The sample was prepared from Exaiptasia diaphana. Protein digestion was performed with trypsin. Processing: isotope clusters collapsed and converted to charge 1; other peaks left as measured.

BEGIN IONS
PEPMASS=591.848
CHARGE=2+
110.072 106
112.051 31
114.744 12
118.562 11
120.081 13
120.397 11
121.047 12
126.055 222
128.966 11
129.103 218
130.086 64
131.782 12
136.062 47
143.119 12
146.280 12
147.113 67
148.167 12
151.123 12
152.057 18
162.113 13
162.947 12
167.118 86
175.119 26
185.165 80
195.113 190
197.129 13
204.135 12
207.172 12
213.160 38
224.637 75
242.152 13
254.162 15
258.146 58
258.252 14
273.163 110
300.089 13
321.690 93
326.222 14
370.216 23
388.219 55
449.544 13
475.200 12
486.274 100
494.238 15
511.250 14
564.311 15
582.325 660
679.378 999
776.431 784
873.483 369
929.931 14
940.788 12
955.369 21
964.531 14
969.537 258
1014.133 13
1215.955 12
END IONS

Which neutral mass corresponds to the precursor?
1181.681 Da, i.e. (m/z − 1.00728) × 2.

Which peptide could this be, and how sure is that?
VLPPPPPPPSGK
Reliability: 0.99

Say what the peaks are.
679.38 is y7 | 776.43 is y8 | 582.33 is y6 | 873.48 is y9 | 129.10 is y1-H2O | 195.11 is internal-PP | 486.27 is internal-PPPPP | 167.12 is internal-PP-CO | 185.17 is a2 | 147.11 is y1 | 130.09 is y1-NH3 | 388.22 is y4 | 213.16 is b2 | 564.31 is y6-H2O | 204.14 is y2